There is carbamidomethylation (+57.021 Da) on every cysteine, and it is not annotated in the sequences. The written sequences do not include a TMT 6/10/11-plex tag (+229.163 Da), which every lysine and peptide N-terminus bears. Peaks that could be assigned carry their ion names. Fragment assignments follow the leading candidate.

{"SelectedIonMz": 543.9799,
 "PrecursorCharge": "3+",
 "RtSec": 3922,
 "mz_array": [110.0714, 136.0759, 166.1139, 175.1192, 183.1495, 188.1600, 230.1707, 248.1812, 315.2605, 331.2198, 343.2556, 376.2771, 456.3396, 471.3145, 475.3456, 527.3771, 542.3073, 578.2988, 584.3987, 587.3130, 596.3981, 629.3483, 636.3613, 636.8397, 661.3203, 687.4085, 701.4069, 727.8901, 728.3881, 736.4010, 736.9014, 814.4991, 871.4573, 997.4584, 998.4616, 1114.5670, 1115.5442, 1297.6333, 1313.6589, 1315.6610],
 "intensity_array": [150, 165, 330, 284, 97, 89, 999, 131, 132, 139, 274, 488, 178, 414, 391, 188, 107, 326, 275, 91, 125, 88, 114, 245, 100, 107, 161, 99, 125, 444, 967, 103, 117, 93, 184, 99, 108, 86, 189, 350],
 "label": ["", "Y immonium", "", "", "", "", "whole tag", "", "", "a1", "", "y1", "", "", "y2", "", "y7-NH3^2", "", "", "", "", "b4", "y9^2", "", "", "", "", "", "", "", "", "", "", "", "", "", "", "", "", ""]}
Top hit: ENGVYLIDVK with a sodium ion in place of a proton (+21.982 Da) (unlocalised) 0.40
Observed mass: 1628.918 Da

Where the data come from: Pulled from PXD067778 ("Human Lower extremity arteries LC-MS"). The biological material was derived from Homo sapiens. The sample: material: lower extremity artery. Protease for the digest: trypsin. Acquired on TripleTOF 5600 with HCD.